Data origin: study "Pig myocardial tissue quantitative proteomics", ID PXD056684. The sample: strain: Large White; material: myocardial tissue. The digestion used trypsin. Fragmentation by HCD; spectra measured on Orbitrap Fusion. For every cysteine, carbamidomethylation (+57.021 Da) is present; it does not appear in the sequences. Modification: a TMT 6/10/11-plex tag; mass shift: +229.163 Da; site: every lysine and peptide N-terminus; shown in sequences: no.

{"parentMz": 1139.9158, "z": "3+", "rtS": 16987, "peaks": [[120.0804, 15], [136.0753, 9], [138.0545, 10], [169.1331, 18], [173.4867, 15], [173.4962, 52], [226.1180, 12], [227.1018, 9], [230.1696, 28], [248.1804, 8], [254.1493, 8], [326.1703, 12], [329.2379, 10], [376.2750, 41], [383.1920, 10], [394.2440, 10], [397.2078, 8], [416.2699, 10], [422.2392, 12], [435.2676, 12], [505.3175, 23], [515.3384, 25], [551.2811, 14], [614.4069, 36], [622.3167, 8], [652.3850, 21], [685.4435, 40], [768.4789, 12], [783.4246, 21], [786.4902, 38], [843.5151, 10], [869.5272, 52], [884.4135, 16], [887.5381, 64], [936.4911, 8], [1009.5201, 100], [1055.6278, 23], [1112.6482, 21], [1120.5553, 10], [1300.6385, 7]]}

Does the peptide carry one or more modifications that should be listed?
Nope.

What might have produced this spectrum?
VSVVATTPAGPVEAFDFAEYQPEMFEK
P(correct): 0.99

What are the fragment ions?
mz,ion
1009.5201,y6
887.5381,b7
869.5272,b7-H2O
376.2750,y1
685.4435,b5
786.4902,b6
614.4069,b4
230.1696,cleaved tag
515.3384,b3
1055.6278,b9
505.3175,y2
652.3850,y3
783.4246,y4
1112.6482,b10
120.0804,imm(F)
551.2811,int. PAGPVE
768.4789,b6-H2O
422.2392,int. PAGPV
226.1180,int. QP
326.1703,int. PVE
329.2379,b1
1120.5553,y7-NH3
383.1920,int. GPVE
416.2699,b2
227.1018,int. PE
136.0753,imm(Y)
397.2078,int. PVEA
254.1493,int. GPV
1300.6385,y8

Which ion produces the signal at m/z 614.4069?
m/z 614.4069 represents b4, namely the first 4 residues (VSVV), charge 1+.

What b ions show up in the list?
b1, b2, b3, b4, b5, b6, b7, b9 and b10.

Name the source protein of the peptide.
Collagen alpha-3(VI) chain (COL6A3, A0A8D0XST9), residues 1886 to 1912 (not unique: other genes encoding it, 96).